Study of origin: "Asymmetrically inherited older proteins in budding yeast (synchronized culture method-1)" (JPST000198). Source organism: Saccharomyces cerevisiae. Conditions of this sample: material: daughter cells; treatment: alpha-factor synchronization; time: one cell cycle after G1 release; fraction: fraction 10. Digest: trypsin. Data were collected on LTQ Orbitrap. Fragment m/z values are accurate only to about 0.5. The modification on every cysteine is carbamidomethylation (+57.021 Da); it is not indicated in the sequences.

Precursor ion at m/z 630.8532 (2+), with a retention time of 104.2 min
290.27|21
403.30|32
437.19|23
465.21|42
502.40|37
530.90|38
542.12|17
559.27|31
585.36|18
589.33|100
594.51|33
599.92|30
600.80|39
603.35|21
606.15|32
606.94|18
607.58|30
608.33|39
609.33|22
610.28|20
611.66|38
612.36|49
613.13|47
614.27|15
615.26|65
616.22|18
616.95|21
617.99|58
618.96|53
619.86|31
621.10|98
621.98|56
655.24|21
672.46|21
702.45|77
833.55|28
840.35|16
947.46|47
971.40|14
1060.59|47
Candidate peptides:
  SILNMLSVIDR, probability 0.99
PTMs: none
Calculated monoisotopic mass: 1259.6908 Da
Precursor error: +0.9 ppm
Intensity explained: 33%
Backbone bonds with an ion: 8 of 10
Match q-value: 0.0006
Taxon: Saccharomyces cerevisiae
Precursor neutral mass: 1259.692 Da
Marked peaks: y2 = 290.27, y3 = 403.30, y4 = 502.40, y9++ = 530.90, b5 = 559.27, y5 = 589.33, b6 = 672.46, y6 = 702.45, y7 = 833.55, y8 = 947.46, y9 = 1060.59